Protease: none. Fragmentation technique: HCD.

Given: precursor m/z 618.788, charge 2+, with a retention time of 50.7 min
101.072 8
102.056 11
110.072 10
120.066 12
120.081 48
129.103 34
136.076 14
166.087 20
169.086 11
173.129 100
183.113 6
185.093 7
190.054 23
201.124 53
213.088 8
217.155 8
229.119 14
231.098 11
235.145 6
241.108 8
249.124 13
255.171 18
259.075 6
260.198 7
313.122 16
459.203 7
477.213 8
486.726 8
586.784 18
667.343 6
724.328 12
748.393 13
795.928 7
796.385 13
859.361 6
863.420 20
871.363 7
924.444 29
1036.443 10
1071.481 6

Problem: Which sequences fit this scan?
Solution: SILSHEEQM[Oxidation]F
Conf.: 99%

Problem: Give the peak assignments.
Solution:
| m/z | ion |
|---|---|
| 101.072 | imm(Q) |
| 102.056 | imm(E) |
| 110.072 | imm(H) |
| 120.081 | imm(F) |
| 166.087 | y(1) |
| 173.129 | a(2) |
| 183.113 | b(2)-H2O |
| 201.124 | b(2) |
| 249.124 | y(2)-CH4SO |
| 313.122 | y(2) |
| 586.784 | precursor-CH4SO 2+ |
| 667.343 | b(6) |
| 796.385 | b(7) |
| 859.361 | y(7)-CH4SO |
| 924.444 | b(8) |
| 1036.443 | y(8) |
| 1071.481 | b(9) |